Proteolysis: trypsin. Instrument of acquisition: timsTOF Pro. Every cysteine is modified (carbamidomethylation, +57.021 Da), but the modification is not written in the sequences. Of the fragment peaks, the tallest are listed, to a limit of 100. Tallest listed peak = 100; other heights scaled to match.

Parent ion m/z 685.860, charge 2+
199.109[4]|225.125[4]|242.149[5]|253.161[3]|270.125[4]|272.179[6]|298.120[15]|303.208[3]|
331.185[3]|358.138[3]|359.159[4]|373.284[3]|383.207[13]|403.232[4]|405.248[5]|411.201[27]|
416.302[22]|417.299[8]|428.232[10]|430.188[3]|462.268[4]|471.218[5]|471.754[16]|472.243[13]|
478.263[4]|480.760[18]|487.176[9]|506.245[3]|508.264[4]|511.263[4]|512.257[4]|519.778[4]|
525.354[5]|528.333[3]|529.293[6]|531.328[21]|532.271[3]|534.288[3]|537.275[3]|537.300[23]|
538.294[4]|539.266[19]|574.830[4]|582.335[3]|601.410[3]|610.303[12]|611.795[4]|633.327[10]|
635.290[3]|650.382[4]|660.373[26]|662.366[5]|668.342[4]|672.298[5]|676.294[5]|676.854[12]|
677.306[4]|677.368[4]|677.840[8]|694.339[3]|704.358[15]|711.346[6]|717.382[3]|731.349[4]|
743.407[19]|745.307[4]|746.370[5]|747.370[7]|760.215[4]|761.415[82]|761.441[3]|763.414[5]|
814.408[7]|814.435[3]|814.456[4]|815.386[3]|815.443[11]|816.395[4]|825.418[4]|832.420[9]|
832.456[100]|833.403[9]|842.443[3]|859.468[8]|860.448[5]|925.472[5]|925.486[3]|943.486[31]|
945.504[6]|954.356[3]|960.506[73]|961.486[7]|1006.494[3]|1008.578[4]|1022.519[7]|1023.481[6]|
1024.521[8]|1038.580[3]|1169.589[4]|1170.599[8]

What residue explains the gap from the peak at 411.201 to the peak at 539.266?
The difference is 128.065, which corresponds to glutamine (Q), residue mass 128.059.

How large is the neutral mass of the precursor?
The calculation (m/z − 1.00728) × 2 returns 1369.705 Da.

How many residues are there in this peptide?
The peptide is 11 residues long.

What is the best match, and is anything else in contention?
[Gln->pyro-Glu]-QWIQATEDLRK [0.99]

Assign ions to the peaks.
416.302 -> y3+ | 531.328 -> y4+ | 660.373 -> y5+ | 761.415 -> y6+ | 832.456 -> y7+ | 960.506 -> y8+ | 480.760 -> y8++ | 537.300 -> y9++ | 298.120 -> b2+ | 411.201 -> b3+ | 539.266 -> b4+ | 610.303 -> b5+ | 711.346 -> b6+ | 743.407 -> y6-H2O+ | 814.435 -> y7-H2O+ | 943.486 -> y8-NH3+ | 471.754 -> y8-H2O++ | 472.243 -> y8-NH3++ | 270.125 -> a2+ | 383.207 -> a3+ | 676.854 -> parent-H2O++ | 242.149 -> internal-IQ | 428.232 -> internal-WIQ

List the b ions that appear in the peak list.
b2, b3, b4, b5 and b6.

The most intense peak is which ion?
The ion y7+ gives the peak at m/z 832.456; it corresponds to the last 7 residues (ATEDLRK), charge 1+.

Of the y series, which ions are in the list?
y3, y4, y5, y6, y7, y8 and y9.